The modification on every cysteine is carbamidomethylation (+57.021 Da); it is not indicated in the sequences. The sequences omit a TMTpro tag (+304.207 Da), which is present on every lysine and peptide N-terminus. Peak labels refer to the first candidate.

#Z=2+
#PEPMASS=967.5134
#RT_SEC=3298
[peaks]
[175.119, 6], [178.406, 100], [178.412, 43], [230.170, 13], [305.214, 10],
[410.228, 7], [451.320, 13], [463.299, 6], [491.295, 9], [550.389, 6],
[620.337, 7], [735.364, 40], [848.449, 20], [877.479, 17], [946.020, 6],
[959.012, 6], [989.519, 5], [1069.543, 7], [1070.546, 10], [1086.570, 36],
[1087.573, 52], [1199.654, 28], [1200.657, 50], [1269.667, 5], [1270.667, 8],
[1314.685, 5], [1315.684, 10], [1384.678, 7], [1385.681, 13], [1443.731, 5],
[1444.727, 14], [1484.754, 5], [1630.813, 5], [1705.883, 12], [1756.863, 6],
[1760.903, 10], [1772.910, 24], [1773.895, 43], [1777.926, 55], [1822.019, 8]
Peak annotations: 175.119 y1+, 989.519 y8+, 1086.570 y9+, 1199.654 y10+, 1314.685 y11+, 1443.731 y12+, 491.295 b1+, 620.337 b2+, 735.364 b3+, 848.449 b4+, 1069.543 y9-NH3+, 463.299 a1+, 305.214 intact tag
Peptide candidates:
- WEDLPPQAQNYIR | 0.99
Modifications: only the fixed ones; Matched intensity: 25%; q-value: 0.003; Protein: Adenylosuccinate synthetase isozyme 1 (ADSS1, Q8N142); Position in protein: 419-431; Order not shown by the fragments: P6-I12

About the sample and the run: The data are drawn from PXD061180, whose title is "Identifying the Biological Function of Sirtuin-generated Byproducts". The analysed material came from Homo sapiens. Recorded for this sample: strain: HCT116; material: cell lysate; extract: soluble fraction after 48-58 °C heat gradient; multiplexed treatments: water control, O-acetyl-ADP-ribose, ADP-ribose, nicotinamide, NAD, AMP (1 mM each). Enzyme: trypsin. Measured on Orbitrap Fusion Lumos (HCD).